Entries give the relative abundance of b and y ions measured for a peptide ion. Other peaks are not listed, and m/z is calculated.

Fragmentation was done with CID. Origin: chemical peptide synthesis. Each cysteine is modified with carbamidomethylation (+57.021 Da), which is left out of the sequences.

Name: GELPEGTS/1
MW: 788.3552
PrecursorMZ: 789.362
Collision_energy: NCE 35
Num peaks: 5
490.21 100 y5
526.25 5 b5
583.27 9 b6
603.30 19 y6
684.32 38 b7

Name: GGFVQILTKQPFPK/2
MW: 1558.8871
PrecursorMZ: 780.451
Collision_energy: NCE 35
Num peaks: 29
244.17 21 y2
262.12 9 b3
361.19 10 b4
391.23 5 y3
479.79 1 y8^2
488.29 36 y4
489.25 14 b5
536.33 3 y9^2
585.34 10 b11^2
600.36 17 y10^2
602.33 26 b6
616.35 17 y5
649.90 18 y11^2
658.87 4 b12^2
707.40 3 b13^2
715.41 25 b7
723.43 6 y12^2
744.44 33 y6
751.94 3 y13^2
816.46 20 b8
845.49 69 y7
944.56 14 b9
958.57 100 y8
1071.66 51 y9
1072.61 66 b10
1169.67 3 b11
1199.71 28 y10
1298.78 5 y11
1316.74 59 b12

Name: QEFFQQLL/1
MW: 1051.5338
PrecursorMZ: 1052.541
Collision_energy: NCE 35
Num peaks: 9
373.24 1 y3
405.18 6 b3
501.30 7 y4
552.25 9 b4
648.37 10 y5
680.30 25 b5
795.44 10 y6
808.36 34 b6
921.45 100 b7

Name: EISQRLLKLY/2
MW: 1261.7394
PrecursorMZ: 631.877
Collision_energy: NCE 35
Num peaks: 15
243.13 2 b2
295.17 9 y2
420.75 3 b7^2
423.26 10 y3
484.80 6 b8^2
510.81 7 y8^2
536.34 2 y4
541.34 100 b9^2
567.36 7 y9^2
614.33 7 b5
727.41 7 b6
805.53 2 y6
840.49 31 b7
968.59 20 b8
1020.62 7 y8

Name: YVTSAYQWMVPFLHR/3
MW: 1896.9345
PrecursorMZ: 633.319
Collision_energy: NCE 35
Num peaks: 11
263.14 7 b2
335.20 4 y5^2
364.19 1 b3
522.26 1 b5
607.32 2 y9^2
669.38 8 y5
688.85 7 y10^2
724.37 4 y11^2
768.45 10 y6
818.41 100 y13^2
867.94 2 y14^2

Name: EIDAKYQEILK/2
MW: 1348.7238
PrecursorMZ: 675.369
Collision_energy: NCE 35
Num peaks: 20
260.20 12 y2
358.16 4 b3
373.28 12 y3
429.20 8 b4
461.27 8 y7^2
496.79 50 y8^2
502.32 12 y4
545.77 4 b9^2
554.31 62 y9^2
610.85 35 y10^2
630.38 19 y5
720.36 8 b6
793.45 100 y6
848.41 8 b7
921.54 35 y7
977.46 15 b8
992.58 35 y8
1090.54 19 b9
1107.60 31 y9
1203.63 19 b10

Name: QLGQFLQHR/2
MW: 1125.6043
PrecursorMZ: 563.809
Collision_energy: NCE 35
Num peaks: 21
175.12 67 y1
242.15 18 b2
277.16 8 y4^2
299.17 22 b3
312.18 75 y2
350.70 10 y5^2
414.73 12 y6^2
427.23 15 b4
440.24 100 y3
443.24 98 y7^2
476.75 15 b8^2
499.78 40 y8^2
553.32 88 y4
574.30 8 b5
687.38 20 b6
700.39 88 y5
815.44 10 b7
828.45 20 y6
885.47 90 y7
952.50 45 b8
998.55 8 y8